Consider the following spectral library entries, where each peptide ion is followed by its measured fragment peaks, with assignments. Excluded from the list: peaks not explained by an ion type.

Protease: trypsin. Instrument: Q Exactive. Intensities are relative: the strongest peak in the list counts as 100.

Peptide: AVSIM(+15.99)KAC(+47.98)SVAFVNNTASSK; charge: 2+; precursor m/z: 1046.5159
171.113 12 b2
173.129 6 SI-CO internal
201.124 10 SI internal
216.097 3 NT internal
216.135 2 y2-H2O
229.094 3 NN internal
234.145 17 y2
240.134 9 b3-H2O
258.146 17 b3
261.127 5 IM(+15.99) internal
276.138 27 M(+15.99)K internal
321.180 31 y3
348.159 10 SIM(+15.99) internal
353.219 6 b4-H2O
371.230 4 b4
392.215 28 y4
454.270 3 b5-CH4SO
493.264 15 y5
518.266 13 b5
582.361 4 b6-CH4SO
607.302 29 y6
646.361 12 b6
653.401 10 b7-CH4SO
699.388 6 b7-H2O
703.346 10 y7-H2O
704.326 12 y7-NH3
717.401 40 b7
721.349 72 y7
803.394 4 y8-NH3
820.418 61 y8
937.424 5 b9-H2O
949.480 6 y9-H2O
950.463 6 y9-NH3
955.416 9 b9
967.490 68 y9
1021.497 16 y10-NH3
1038.522 100 y10
1137.592 32 y11
1224.633 37 y12
1375.631 6 y13
1574.757 6 y15
How sure: probable